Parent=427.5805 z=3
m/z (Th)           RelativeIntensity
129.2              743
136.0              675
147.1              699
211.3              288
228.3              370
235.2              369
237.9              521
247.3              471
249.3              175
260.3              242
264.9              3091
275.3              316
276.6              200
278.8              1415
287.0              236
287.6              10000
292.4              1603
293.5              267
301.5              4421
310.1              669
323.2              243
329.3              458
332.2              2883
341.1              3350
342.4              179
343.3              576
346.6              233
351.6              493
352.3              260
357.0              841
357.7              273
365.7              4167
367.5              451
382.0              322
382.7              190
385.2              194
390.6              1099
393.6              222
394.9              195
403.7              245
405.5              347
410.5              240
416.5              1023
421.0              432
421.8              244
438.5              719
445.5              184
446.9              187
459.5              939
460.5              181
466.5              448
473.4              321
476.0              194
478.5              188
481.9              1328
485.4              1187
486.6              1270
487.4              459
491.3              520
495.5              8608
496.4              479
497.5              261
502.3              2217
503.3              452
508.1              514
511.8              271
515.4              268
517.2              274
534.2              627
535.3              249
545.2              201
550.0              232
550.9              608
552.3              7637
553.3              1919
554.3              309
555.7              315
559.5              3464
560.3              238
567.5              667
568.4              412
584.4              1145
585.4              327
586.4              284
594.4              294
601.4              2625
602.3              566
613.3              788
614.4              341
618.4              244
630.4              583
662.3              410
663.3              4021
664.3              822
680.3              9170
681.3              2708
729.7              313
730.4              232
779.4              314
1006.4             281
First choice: YKPLVQEYLK (0.99)
Modifications: none
Chemical formula: C62H97N13O16
Explained intensity: 59%
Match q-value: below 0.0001
Measured neutral mass: 1279.720 Da
Identified fragments: {"y1": 147.1, "y2": 260.3, "b5-H2O++": 292.4, "b5++": 301.5, "y5-NH3++ or y5-H2O++": 332.2, "y5++": 341.1, "b6++": 365.7, "y6++": 390.6, "y8++": 495.5, "b4": 502.3, "b4 iso1": 503.3, "y4": 552.3, "y4 iso1": 553.3, "y9++": 559.5, "b5-NH3": 584.4, "b5-NH3 iso1": 585.4, "b5": 601.4, "b5 iso1": 602.3, "y5-NH3": 663.3, "y5-NH3 iso1": 664.3, "y5": 680.3, "y5 iso1": 681.3, "y6": 779.4}

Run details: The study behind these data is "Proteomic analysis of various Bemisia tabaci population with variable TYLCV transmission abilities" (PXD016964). Organism of origin: Bemisia tabaci. Adults ground in liquid nitrogen, TCA-acetone precipitation, urea solubilisation, DTT reduction, MMTS blocking, trypsin digestion, SPE desalting; nanoLC C18 on LTQ Orbitrap Velos, top-10 DDA, triplicate injections with blanks. Sample details: material: whole adult insects; medium: cotton seedlings. enzyme=trypsin. Measurements were performed with LTQ Orbitrap Velos as the instrument. Low-resolution MS/MS; allow 0.5 m/z on fragment masses.